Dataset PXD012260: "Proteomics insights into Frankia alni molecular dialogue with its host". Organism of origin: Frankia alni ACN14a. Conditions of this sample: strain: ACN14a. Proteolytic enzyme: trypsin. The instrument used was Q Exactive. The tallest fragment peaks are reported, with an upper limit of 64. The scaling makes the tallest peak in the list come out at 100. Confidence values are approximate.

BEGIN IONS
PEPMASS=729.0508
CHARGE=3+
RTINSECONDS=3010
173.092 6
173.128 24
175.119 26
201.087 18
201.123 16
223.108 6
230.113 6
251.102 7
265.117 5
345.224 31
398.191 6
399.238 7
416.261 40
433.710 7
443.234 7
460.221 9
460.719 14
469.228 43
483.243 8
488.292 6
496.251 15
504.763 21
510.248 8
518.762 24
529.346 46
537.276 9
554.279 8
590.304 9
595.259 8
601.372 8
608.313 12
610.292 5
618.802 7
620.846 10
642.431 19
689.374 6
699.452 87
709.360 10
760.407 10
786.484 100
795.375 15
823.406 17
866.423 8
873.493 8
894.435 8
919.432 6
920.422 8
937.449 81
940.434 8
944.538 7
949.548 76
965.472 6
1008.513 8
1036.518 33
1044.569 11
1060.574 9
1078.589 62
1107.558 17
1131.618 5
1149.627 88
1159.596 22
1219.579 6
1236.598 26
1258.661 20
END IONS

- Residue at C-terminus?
  That is arginine (R).

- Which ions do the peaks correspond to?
  int. AT 173.092; int. SI-CO 173.128; y1 175.119; int. AE 201.087; int. SI 201.123; int. YS-CO 223.108; b3 230.113; int. YS 251.102; y3 345.224; y4-NH3 399.238; y4 416.261; b10-H2O^2 460.221; b10-NH3^2 460.719; b10^2 469.228; b11-NH3^2 510.248; b11^2 518.762; y5 529.346; b6 537.276; b12^2 554.279; b7-H2O 590.304; b7 608.313; b13-NH3^2 610.292; b13^2 618.802; y6 642.431; y7 699.452; b8 709.360; y8 786.484; b9 823.406; b10-H2O 919.432; b10-NH3 920.422; b10 937.449; y9 949.548; b11 1036.518; y10-H2O 1060.574; y10 1078.589; b12 1107.558; y11-H2O 1131.618; y11 1149.627; b13-NH3 1219.579; b13 1236.598

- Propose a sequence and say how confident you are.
  AASIGHATNNVAEYSGLIAGLR (0.99)